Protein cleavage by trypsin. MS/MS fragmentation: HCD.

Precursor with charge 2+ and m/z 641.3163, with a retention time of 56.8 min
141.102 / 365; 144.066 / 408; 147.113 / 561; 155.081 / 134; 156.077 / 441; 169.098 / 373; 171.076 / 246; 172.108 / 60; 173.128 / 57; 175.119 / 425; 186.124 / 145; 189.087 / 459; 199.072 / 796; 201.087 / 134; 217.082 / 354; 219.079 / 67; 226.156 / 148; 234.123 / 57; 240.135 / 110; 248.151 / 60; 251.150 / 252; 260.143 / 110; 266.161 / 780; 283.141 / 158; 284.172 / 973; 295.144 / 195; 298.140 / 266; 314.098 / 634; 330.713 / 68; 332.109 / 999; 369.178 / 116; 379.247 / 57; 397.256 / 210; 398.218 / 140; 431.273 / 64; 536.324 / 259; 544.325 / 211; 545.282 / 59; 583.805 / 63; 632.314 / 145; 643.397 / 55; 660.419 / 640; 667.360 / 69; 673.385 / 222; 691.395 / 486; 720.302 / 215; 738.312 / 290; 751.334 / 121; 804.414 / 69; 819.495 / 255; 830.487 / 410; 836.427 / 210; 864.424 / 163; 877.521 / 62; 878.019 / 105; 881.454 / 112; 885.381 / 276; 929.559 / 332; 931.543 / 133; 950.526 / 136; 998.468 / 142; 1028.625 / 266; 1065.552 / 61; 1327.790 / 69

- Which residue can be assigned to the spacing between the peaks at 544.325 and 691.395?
  Gap 147.070: phenylalanine (F), residue mass 147.068.

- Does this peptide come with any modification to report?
  None to report.

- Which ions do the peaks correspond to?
  147.113,y1
284.172,y2
397.256,y3
544.325,y4
691.395,y5
819.495,y6
950.526,y7
1065.552,y8
583.805,y9++
217.082,b2
332.109,b3
738.312,b6
885.381,b7
998.468,b8
266.161,y2-H2O
379.247,y3-H2O
199.072,b2-H2O
314.098,b3-H2O
720.302,b6-H2O
189.087,a2
632.314,p-H2O++
251.150,int. IH
260.143,int. MK
295.144,int. FF
398.218,int. FIH
536.324,int. KFFI

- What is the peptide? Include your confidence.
  #1 DTDMKFFIHK (prob. 99%)

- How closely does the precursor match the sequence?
  The m/z calculates to 641.3184, so the error is -3.3 ppm.

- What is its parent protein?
  Uterocalin (Q28388), residues 53 to 62 (other genes whose proteins hold it: 4).

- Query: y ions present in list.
  y1, y2, y3, y4, y5, y6, y7, y8 and y9.